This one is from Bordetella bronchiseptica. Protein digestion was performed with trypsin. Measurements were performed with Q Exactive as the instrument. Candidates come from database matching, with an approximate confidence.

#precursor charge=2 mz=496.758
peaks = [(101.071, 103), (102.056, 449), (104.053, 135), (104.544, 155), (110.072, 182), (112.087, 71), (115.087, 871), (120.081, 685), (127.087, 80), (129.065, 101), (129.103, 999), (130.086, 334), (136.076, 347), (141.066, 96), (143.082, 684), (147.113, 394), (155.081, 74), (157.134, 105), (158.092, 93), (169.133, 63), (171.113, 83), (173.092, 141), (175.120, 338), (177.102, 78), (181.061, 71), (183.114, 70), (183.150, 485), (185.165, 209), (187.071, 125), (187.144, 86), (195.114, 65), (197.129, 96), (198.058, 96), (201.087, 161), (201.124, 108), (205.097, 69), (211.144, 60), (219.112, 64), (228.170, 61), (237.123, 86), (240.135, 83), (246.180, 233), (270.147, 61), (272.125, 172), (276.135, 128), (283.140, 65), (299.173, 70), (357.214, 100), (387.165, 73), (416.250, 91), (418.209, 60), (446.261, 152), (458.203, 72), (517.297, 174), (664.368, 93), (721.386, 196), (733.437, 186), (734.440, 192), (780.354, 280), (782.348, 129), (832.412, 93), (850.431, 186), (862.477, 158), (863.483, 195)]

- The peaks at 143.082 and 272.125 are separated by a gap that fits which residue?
  The separation is 129.043, consistent with glutamate (E) at residue mass 129.043.

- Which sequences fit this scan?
  1. AAEGFAAEVK (prob. 99%)

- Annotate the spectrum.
    147.113 y1
  246.180 y2
  446.261 y4
  517.297 y5
  664.368 y6
  721.386 y7
  850.431 y8
  143.082 b2
  272.125 b3
  129.103 y1-H2O
  130.086 y1-NH3
  228.170 y2-H2O
  357.214 y3-H2O
  832.412 y8-H2O
  458.203 b5-H2O
  115.087 a2
  276.135 int(GFA)
  102.056 imm(E)
  120.081 imm(F)

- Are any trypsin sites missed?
  The peptide contains none.

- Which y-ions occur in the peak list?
  y1, y2, y4, y5, y6, y7 and y8.